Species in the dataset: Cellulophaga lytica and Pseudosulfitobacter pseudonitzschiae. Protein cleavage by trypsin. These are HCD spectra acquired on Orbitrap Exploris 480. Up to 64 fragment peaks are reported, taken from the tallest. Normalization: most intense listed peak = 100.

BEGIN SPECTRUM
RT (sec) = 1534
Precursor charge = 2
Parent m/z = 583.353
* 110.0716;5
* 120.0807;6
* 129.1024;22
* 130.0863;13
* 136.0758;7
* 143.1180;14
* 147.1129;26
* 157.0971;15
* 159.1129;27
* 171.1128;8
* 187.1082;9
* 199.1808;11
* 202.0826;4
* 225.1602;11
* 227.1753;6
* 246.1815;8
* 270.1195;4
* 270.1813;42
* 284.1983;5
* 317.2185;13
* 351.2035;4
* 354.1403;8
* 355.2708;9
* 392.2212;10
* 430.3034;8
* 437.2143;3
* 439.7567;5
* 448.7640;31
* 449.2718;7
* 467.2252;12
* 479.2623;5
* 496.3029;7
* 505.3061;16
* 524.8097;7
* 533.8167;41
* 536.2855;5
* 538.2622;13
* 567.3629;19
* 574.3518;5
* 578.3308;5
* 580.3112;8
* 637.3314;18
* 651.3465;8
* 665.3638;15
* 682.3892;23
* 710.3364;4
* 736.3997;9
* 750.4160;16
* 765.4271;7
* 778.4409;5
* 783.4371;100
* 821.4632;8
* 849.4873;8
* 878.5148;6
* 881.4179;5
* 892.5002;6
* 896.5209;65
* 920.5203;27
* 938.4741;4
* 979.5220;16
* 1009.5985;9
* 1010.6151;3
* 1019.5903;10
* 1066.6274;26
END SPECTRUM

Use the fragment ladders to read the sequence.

Neutral mass 1164.691 Da (precursor m/z 583.353, 2+).

Beginning at water plus a proton (19.018), read the y ions from the C-terminus:
y1 147.1129: +128.0951 = K
y2 246.1815: +99.0686 = V
y3 317.2185: +71.0370 = A
y4 430.3034: +113.0849 = L/I
y5 567.3629: +137.0595 = H
y6 682.3892: +115.0263 = D
y7 783.4371: +101.0479 = T
y8 896.5209: +113.0838 = L/I
y9 1009.5985: +113.0776 = L/I
y10 1066.6274: +57.0289 = G
Going from the last y ion to the whole peptide (MH+): 99.07 = V

b fragments, read from the N-terminus, starting with one proton (1.007):
b(n) 157.0971: +156.0898 = a gap, perhaps R, or G + V
b(n) 270.1813: +113.0842 = L/I
b(n) 736.3997: +466.2184 = residues left unassigned
b(n) 849.4873: +113.0876 = L/I
b(n) 920.5203: +71.0330 = A
b(n) 1019.5903: +99.0700 = V
Interval from the last b ion to the full peptide (MH+ less H2O): 128.10 = K

This spectrum was matched to VGLLTDHIAVK, which has a computed mass of 1164.687 Da. The mass differences alone cannot distinguish L from I.

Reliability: secure
Ions assigned:
147.1129  y1
246.1815  y2
317.2185  y3
430.3034  y4
567.3629  y5
682.3892  y6
783.4371  y7
392.2212  y7++
896.5209  y8
448.7640  y8++
1009.5985  y9
505.3061  y9++
1066.6274  y10
533.8167  y10++
157.0971  b2
270.1813  b3
736.3997  b7
849.4873  b8
920.5203  b9
1019.5903  b10
130.0863  y1-NH3
665.3638  y6-NH3
765.4271  y7-H2O
878.5148  y8-H2O
439.7567  y8-H2O++
496.3029  y9-H2O++
524.8097  y10-H2O++
129.1024  a2
574.3518  prec-H2O++
143.1180  int. GL-CO
171.1128  int. GL
199.1808  int. LL-CO
227.1753  int. LL
284.1983  int. GLL
354.1403  int. TDH
437.2143  int. DHIA
467.2252  int. LTDH
110.0716  Imm-H